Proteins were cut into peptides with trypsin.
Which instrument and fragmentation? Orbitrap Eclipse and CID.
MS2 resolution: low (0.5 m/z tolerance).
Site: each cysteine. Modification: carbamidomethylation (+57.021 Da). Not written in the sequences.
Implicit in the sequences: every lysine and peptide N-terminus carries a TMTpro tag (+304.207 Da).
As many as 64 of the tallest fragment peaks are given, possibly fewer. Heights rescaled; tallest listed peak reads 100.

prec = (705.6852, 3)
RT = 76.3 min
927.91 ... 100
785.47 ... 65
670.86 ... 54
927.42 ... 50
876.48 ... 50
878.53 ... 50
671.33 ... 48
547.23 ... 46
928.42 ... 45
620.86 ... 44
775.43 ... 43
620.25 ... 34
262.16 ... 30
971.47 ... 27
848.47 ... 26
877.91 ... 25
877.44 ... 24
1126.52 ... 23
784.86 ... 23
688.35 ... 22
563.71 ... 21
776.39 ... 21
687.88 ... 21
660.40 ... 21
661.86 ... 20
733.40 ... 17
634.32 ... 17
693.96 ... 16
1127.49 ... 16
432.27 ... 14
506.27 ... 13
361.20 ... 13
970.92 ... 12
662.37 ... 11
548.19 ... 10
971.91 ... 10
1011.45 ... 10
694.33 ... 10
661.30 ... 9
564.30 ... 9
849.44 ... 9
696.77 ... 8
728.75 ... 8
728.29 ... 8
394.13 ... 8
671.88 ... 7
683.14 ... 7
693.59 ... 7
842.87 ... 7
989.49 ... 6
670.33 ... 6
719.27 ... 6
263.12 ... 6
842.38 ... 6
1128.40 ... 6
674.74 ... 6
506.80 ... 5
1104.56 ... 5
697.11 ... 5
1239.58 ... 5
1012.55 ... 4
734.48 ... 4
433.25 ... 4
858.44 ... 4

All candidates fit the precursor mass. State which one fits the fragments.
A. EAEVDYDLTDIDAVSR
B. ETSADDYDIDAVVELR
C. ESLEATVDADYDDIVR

EAEVDYDLTDIDAVSR, option A. Matches (b and y ions) = 15 for A, 1 for B and 1 for C.

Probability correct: 0.99
Labelled peaks: y2 = 262.16 | y3 = 361.20 | y4 = 432.27 | y5 = 547.23 | y6 = 660.40 | y7 = 775.43 | y8 = 876.48 | y9 = 989.49 | y10 = 1104.56 | b4 = 733.40 | b5 = 848.47 | b6 = 1011.45 | b6^2 = 506.27 | b7 = 1126.52 | b8 = 1239.58 | b8^2 = 620.25 | b9^2 = 670.86 | b10^2 = 728.75 | b11^2 = 784.86 | b12^2 = 842.38 | b13^2 = 877.91 | b14^2 = 927.91 | b15^2 = 970.92 | y8-H2O = 858.44 | b9-H2O^2 = 661.86 | b3 or y11^2 = 634.32 | y4 M+1 = 433.25 | y5 M+1 = 548.19 | y6 M+1 = 661.30 | b4 M+1 = 734.48 | y7 M+1 = 776.39 | b5 M+1 = 849.44 | y8 M+1 = 877.44 | b6 M+1 = 1012.55 | b7 M+1 = 1127.49